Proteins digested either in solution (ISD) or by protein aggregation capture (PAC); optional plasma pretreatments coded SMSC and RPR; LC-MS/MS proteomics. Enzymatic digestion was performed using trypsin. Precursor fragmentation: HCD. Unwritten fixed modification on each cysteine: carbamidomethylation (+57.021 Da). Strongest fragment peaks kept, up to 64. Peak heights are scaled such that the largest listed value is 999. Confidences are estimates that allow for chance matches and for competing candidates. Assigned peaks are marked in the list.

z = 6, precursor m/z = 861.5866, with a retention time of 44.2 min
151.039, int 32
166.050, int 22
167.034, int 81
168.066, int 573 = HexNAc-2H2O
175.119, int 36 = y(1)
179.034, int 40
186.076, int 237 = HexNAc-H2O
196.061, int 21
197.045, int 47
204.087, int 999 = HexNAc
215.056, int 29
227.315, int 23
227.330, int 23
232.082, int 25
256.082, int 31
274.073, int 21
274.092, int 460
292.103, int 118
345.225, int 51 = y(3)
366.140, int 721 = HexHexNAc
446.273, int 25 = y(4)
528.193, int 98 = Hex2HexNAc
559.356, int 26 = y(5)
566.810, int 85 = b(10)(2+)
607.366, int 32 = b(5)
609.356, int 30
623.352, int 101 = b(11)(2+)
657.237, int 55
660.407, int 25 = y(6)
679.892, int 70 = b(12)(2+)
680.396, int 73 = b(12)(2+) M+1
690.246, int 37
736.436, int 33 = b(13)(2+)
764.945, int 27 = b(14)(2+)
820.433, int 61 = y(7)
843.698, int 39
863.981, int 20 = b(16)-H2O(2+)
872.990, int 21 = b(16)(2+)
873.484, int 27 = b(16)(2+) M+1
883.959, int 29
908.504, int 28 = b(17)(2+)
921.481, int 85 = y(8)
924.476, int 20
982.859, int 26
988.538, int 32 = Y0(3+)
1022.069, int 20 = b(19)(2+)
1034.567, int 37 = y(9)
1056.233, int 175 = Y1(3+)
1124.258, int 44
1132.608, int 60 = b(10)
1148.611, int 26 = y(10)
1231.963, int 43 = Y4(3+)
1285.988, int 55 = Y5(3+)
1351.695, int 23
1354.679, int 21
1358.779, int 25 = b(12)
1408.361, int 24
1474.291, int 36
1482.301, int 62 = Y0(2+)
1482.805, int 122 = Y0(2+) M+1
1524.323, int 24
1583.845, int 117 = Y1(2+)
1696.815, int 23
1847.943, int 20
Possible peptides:
#1 LSLHRPALEDLLLGSEANLTCTLTGLR carrying about 2200 Da of N-glycan of unsettled composition, taking the precursor as the M+1 isotope peak, probability 90%